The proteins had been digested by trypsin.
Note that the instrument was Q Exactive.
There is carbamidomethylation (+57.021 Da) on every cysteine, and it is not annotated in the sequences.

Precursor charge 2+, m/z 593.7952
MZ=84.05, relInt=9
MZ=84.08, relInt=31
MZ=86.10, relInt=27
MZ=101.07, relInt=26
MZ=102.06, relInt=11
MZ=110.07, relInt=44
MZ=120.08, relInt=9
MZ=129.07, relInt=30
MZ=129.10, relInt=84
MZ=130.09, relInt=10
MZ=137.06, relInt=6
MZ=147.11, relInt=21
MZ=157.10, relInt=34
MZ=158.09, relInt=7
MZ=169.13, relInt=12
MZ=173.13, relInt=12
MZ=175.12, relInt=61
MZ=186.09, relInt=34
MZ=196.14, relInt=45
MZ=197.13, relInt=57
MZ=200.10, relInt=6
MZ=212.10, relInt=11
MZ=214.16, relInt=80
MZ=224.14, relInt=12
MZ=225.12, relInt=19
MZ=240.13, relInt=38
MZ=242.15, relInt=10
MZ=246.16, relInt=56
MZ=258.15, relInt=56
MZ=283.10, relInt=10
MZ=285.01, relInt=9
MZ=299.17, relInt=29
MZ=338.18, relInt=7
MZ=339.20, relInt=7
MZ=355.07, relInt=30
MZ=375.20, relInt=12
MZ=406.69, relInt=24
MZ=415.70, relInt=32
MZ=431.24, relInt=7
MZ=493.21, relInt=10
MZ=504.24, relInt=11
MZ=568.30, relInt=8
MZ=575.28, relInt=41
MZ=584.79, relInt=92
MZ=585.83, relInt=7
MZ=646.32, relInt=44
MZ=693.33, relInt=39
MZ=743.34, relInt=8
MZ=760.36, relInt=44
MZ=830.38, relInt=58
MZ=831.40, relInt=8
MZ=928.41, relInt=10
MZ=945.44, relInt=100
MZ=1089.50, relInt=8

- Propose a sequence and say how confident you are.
  1) QIGQNAAEEAR: very strong, 99%

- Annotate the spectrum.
  imm. E-H2O 84.05, imm. L/I 86.10, a1+ 101.07, imm. E 102.06, y1-NH3+ 158.09, y1+ 175.12, internal GQ 186.09, a2+ 214.16, b2-H2O+ 224.14, b2-NH3+ 225.12, b2+ 242.15, y2+ 246.16, b3+ 299.17, y3+ 375.20, y4+ 504.24, y5+ 575.28, precursor-H2O++ 584.79, y6+ 646.32, y7+ 760.36, y9-NH3+ 928.41, y9+ 945.44